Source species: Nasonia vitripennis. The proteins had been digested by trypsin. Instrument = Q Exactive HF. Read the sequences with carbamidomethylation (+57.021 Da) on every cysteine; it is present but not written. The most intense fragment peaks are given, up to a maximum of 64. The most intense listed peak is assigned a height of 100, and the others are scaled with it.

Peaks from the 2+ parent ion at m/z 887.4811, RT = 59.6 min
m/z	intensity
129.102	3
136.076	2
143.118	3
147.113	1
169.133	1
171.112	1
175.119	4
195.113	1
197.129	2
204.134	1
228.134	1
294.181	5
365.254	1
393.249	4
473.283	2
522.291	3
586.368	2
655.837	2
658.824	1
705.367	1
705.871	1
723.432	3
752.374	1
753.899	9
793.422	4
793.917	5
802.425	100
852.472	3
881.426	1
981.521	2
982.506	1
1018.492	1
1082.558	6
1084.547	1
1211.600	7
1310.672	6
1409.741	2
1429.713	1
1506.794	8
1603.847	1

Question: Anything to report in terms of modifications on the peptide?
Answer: The answer is no.

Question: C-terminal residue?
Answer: R = arginine.

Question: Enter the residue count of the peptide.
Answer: Its length is 16 residues.

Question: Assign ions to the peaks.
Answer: 143.118 is a2; 169.133 is internal-PV-CO; 171.112 is b2; 175.119 is y1; 195.113 is internal-PP; 197.129 is internal-PV; 228.134 is internal-LN; 294.181 is internal-PPV; 393.249 is internal-PPVV; 473.283 is y4; 522.291 is internal-PPVVE; 586.368 is y5; 655.837 is y11++; 705.367 is y12++; 705.871 is y12++ isotope; 723.432 is y6; 753.899 is y13++; 793.422 is y14-H2O++; 793.917 is y14-NH3++; 802.425 is y14++; 852.472 is y7; 981.521 is y8; 1082.558 is y9; 1211.600 is y10; 1310.672 is y11; 1409.741 is y12; 1506.794 is y13; 1603.847 is y14

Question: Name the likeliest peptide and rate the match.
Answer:
1. GIPPVVETEEHLNAIR (very strong, 99%)

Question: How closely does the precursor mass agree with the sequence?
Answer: The deviation from the calculated m/z of 887.4783 is +3.1 ppm.

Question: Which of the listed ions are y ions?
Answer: y1, y4, y5, y6, y7, y8, y9, y10, y11, y12, y13 and y14.